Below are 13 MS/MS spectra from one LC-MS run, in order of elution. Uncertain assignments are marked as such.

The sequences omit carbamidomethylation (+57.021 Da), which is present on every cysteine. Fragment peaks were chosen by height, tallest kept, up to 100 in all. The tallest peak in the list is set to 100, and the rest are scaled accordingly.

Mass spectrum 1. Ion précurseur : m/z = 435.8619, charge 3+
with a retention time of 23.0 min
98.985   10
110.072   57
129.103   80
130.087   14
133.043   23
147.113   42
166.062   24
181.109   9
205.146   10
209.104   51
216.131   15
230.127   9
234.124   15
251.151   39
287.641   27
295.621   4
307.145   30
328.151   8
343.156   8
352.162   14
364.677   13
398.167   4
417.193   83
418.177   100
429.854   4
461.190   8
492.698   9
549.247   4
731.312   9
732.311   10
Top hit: LHAHDEAN(-nh3)QCK (prob. 35%)
Measured neutral mass: 1304.564 Da
Ions assigned:
immonium H: 110.072
y1-H2O: 129.103
y1-NH3: 130.087
immonium C(cam): 133.043
y1: 147.113
HA-CO internal: 181.109
HA internal: 209.104
b4(2+): 230.127
b2: 251.151
b5(2+): 287.641
y2: 307.145
b6-H2O(2+): 343.156
b6(2+): 352.162
y10(3+): 398.167
y3-H2O: 417.193
y3-NH3: 418.177
p-H2O(3+): 429.854
HAHD internal: 461.190
y8(2+): 492.698

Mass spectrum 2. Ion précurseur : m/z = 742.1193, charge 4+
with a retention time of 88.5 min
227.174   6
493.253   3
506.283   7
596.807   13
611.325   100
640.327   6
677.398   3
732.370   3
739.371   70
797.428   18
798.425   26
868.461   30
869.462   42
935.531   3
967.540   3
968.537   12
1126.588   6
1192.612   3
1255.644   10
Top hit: EGTKVEVVEDSSQVPTSPGQHLQGQEAK at M+1 (prob. 60%)
Measured neutral mass: 2964.448 Da (M+1 peak)
Ions assigned:
y14(3+): 493.253
y11(2+): 596.807
y12(2+): 640.327
y14(2+): 739.371
y11: 1192.612

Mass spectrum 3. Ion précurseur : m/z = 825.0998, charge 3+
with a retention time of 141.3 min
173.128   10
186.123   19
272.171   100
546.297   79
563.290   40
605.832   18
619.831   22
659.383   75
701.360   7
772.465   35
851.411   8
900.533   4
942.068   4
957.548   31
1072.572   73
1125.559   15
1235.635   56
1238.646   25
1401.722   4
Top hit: GKLFVEHGQEIYN(deam)GQIIGLNSR (prob. 90%)
Mods: deamidation on N13
Chemical formula: C110H173N31O34
Measured neutral mass: 2472.278 Da
Ions assigned:
b2: 186.123
y5: 546.297
b10(2+): 563.290
b11(2+): 619.831
y6: 659.383
b12(2+): 701.360
y7: 772.465
b15(2+): 851.411
y8: 900.533
y9: 957.548
y10: 1072.572
b10: 1125.559
y11: 1235.635
b11: 1238.646
b12: 1401.722

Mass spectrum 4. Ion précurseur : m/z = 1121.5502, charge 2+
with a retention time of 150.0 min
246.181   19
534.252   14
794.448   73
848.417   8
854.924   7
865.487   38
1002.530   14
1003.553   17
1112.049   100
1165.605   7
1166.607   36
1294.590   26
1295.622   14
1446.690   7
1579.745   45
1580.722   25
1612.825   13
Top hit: EKFEKGEVSNFDDVEELVK at M+1 (prob. 90%)
Mods: none
Chemical formula: C99H153N23O36
Measured neutral mass: 2241.086 Da (M+1 peak)
Ions assigned:
y2: 246.181
b4: 534.252
b7: 848.417
p-H2O(2+): 1112.049
b11: 1295.622
y14: 1579.745

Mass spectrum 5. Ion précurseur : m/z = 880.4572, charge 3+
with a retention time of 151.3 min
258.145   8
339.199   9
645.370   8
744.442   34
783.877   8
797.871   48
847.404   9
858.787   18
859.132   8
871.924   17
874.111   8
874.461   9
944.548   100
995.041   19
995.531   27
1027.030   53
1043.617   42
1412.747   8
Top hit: VGTVIDPDM(ox)RDELHVTVVATGLGAR at M+2 (prob. 90%)
Mods: oxidation on M9
Chemical formula: C112H189N33O38S
Measured neutral mass: 2638.350 Da (M+2 peak)
Ions assigned:
b3: 258.145
b4-H2O: 339.199
y7: 645.370
y8: 744.442
b14(2+): 797.871
b15(2+): 847.404
p-NH3(3+): 874.111
y10: 944.548
y19(2+): 1027.030
y11: 1043.617

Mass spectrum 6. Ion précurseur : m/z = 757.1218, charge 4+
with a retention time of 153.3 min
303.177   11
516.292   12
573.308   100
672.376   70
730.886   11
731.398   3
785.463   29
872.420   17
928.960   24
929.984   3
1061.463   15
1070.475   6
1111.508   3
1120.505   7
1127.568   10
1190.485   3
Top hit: NTYQM(ox)HNEGVLSAYKDNASVIVGNVAGR at M+2 (prob. 85%)
Mods: oxidation on M5
Chemical formula: C128H203N39O44S
Measured neutral mass: 3024.458 Da (M+2 peak)
Ions assigned:
y3: 303.177
y5: 516.292
y6: 573.308
y7: 672.376
y8: 785.463
b19-H2O(2+): 1061.463
b19(2+): 1070.475
b20-NH3(2+): 1111.508
b10: 1190.485

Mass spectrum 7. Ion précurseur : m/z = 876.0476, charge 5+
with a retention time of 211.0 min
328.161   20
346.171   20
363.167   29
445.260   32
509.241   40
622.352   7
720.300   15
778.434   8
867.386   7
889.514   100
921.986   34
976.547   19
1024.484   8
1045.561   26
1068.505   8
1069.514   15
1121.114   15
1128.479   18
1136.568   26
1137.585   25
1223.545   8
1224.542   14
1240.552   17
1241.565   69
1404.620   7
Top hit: IHSTLKPGGYLFLGASEALNGLPDHYQMVQCSPGIIYQAK at M+2 (prob. 40%); else IHSTLKPGGYLFLGASEALN(deam)GLPDHYQMVQCSPGIIYQAK at M+1 (prob. 15%)
Either deamidation, or the instrument picked a heavier isotope.
Measured neutral mass: 4375.202 Da (M+2 peak)
Ions assigned (first sequence):
YQA internal: 363.167
y8(2+): 445.260
y5: 622.352
b15(2+): 778.434
y8: 889.514
b18(2+): 921.986
y9: 976.547
y10: 1136.568

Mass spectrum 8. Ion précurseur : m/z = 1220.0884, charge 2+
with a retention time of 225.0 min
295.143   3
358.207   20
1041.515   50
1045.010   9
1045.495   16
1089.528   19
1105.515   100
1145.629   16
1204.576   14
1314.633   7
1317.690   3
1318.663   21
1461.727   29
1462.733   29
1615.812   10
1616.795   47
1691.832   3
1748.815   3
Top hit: LAGMEDGFGEILVPTEEVVEM(ox)R at M+2 (prob. 60%)
Measured neutral mass: 2438.162 Da (M+2 peak)
Ions assigned:
y9-CH4SO: 1041.515
y19-H2O(2+): 1089.528
y9: 1105.515
y10: 1204.576
b13-H2O: 1314.633
y11: 1317.690
y14: 1616.795

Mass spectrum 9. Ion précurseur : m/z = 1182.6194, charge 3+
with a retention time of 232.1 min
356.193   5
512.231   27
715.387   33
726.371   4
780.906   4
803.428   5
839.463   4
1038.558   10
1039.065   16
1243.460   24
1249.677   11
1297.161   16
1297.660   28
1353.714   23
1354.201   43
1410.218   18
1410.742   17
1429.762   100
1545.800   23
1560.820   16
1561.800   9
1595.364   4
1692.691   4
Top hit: GGLQVGDVILSMNGQPIVMSADLPHLVGGLKDGEK at M+1 (prob. 50%); else GGLQVGDVILSMN(deam)GQPIVMSADLPHLVGGLKDGEK (prob. 10%)
Either deamidation, or the instrument picked a heavier isotope.
Measured neutral mass: 3544.836 Da (M+1 peak)
Ions assigned (first sequence):
b4: 356.193
b8: 726.371
y8: 803.428
b9: 839.463
y20(2+): 1038.558
y20(2+) isotope: 1039.065
y12: 1249.677
y25(2+): 1297.161
y25(2+) isotope: 1297.660
y26(2+): 1353.714
y27(2+): 1410.218
y30(2+): 1545.800
y31(2+): 1595.364

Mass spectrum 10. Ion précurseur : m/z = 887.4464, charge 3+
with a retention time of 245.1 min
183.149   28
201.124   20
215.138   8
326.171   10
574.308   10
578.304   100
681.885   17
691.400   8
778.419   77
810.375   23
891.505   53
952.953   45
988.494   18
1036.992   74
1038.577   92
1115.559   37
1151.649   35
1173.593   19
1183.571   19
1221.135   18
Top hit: DINKYSNNTMAQQLFLSLGAQFR at M+1 (prob. 70%); else DINKYSNN(deam)TMAQQLFLSLGAQFR (prob. 5%); else DINKYSN(deam)NTMAQQLFLSLGAQFR (prob. 5%)
Either deamidation, or the instrument picked a heavier isotope.
Measured neutral mass: 2659.317 Da (M+1 peak)
Ions assigned (first sequence):
a2: 201.124
y5: 578.304
y6: 691.400
y7: 778.419
y8: 891.505
y9: 1038.577
y10: 1151.649

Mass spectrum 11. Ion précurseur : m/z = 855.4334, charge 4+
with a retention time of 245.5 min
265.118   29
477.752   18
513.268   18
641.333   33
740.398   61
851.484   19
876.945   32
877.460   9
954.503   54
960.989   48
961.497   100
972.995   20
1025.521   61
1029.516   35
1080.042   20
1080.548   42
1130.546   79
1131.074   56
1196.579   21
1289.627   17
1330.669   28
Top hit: GGLREQVVDAMTTNETLWFRDTYPFEVLK at M+3 (prob. 90%)
Mods: none
Chemical formula: C154H235N39O47S
Measured neutral mass: 3417.704 Da (M+3 peak)
Ions assigned:
TY internal: 265.118
b9(2+): 477.752
b10(2+): 513.268
b6: 641.333
b7: 740.398
y7-H2O: 877.460
b9: 954.503
b10: 1025.521
y16(2+): 1029.516
y17(2+): 1080.042
y17(2+) isotope: 1080.548
y18(2+): 1130.546

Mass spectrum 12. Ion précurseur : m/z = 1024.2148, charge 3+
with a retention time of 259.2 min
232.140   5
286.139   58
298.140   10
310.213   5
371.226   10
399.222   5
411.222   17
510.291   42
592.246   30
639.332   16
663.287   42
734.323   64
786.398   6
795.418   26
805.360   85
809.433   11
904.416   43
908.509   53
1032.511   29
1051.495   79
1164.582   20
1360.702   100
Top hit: GIEIPEALVPLAIDEFPVLFVAAACAEGR at M+3 (prob. 90%)
Mods: only the fixed ones
Chemical formula: C141H223N33O41S
Measured neutral mass: 3069.623 Da (M+3 peak)
Ions assigned:
y2: 232.140
PEA internal: 298.140
LVP internal: 310.213
IPEA internal: 411.222
b5: 510.291
y5: 592.246
b6: 639.332
y6: 663.287
y7: 734.323
y8: 805.360
y10: 1051.495
y11: 1164.582
y13: 1360.702

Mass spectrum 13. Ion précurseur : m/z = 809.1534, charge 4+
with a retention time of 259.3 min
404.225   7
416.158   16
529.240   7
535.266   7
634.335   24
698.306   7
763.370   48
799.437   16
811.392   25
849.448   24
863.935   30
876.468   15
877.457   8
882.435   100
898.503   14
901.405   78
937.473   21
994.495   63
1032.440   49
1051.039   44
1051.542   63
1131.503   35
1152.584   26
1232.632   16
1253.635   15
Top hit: DHYIGTVDMVINFFTFVAEETREWLAK at M+2 (prob. 90%)
Mods: none
Chemical formula: C150H219N35O43S
Measured neutral mass: 3232.584 Da (M+2 peak)
Ions assigned:
b3: 416.158
b4: 529.240
y14(2+): 863.935
b8: 901.405
y15(2+): 937.473
y16(2+): 994.495
b9: 1032.440
y17(2+): 1051.039
y17(2+) isotope: 1051.542
b10: 1131.503
y10: 1232.632

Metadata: The sample material stems from Pseudomonas putida KT2440. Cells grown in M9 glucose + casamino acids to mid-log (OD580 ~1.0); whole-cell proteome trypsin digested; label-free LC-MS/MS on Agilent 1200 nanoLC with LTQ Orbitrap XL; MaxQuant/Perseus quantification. Sample details: strain: PaW85 (KT2440 isogenic); material: whole cells; genotype: rluA deletion; medium: M9 glucose + casamino acids; time: mid-log phase. Proteins were cut into peptides with trypsin. Spectrometer: LTQ Orbitrap XL.